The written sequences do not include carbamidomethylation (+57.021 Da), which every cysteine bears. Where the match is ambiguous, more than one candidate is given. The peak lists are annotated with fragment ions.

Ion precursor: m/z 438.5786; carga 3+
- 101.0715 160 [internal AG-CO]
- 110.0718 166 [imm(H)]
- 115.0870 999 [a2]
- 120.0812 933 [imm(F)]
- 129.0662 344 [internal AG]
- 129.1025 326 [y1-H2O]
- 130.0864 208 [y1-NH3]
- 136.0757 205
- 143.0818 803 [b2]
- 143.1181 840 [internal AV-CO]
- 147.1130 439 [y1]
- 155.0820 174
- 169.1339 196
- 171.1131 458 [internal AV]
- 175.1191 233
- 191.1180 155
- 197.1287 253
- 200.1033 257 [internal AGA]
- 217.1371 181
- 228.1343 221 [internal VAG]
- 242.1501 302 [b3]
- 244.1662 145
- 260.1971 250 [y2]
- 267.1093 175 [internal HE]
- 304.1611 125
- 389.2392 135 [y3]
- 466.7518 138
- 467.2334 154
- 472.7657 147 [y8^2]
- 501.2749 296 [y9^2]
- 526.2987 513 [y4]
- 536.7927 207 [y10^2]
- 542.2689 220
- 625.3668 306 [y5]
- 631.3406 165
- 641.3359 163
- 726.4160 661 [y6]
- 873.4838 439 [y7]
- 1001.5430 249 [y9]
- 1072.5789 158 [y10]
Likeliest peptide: AAVAGAFTVHELK (confidence 0.99)
Modifications: none
Molecular formula: C60H96N16O17
Calculated monoisotopic mass: 1312.7139 Da
Protein: Uncharacterized protein (FRAAL6473, Q0RBT7)
Measured neutral mass: 1312.714 Da
Stretches of unproven order: none

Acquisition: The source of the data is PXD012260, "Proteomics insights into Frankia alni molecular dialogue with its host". Sample: Frankia alni ACN14a. Conditions of this sample: strain: ACN14a. Enzymatic digestion was performed using trypsin. Acquisition instrument: Q Exactive.